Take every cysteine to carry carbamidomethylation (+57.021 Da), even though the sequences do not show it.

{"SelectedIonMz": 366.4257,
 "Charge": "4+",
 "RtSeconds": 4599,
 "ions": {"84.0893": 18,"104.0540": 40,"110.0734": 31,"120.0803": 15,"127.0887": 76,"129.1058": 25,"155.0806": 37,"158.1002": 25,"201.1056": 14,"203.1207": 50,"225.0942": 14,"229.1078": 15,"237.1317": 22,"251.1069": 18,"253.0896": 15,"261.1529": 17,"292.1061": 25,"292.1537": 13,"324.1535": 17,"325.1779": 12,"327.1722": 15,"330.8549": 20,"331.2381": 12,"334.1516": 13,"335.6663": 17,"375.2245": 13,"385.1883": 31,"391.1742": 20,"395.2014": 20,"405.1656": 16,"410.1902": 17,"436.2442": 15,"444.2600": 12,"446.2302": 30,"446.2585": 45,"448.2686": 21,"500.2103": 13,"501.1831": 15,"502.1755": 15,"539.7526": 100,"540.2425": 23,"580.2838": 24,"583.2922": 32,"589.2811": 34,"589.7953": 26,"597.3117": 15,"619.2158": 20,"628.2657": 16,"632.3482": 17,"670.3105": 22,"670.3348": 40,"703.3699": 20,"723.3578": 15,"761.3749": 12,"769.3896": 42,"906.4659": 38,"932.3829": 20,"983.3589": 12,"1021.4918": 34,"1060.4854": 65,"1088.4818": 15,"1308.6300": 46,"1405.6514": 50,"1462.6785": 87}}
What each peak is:
261.1529 → y2
446.2302 → y4
583.2922 → y5
292.1537 → y5^2
670.3348 → y6
335.6663 → y6^2
769.3896 → y7
906.4659 → y8
1021.4918 → y9
539.7526 → y10^2
589.2811 → y11^2
1308.6300 → y12
1405.6514 → y13
155.0806 → b2
385.1883 → b4
1088.4818 → b11
1060.4854 → y10-H2O
580.2838 → y11-H2O^2
127.0887 → a2
1462.6785 → precursor
237.1317 → int(HV)
253.0896 → int(N(deam)H)
395.2014 → int(VSHA)
104.0540 → imm. M
110.0734 → imm. H
Candidate: GPMVGN(deam)HVSHANNK
Chance of being right: 0.95
Modifications: deamidation on N6
Molecular formula: C60H95N21O20S
Bonds covered: 12 of 13
Neutral mass: 1461.674 Da
Order not fixed by the main ion series: N13-K14

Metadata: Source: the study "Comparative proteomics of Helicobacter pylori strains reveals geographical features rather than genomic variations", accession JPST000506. Recorded for this sample: organism: Helicobacter pylori. Proteins were proteolysed with trypsin.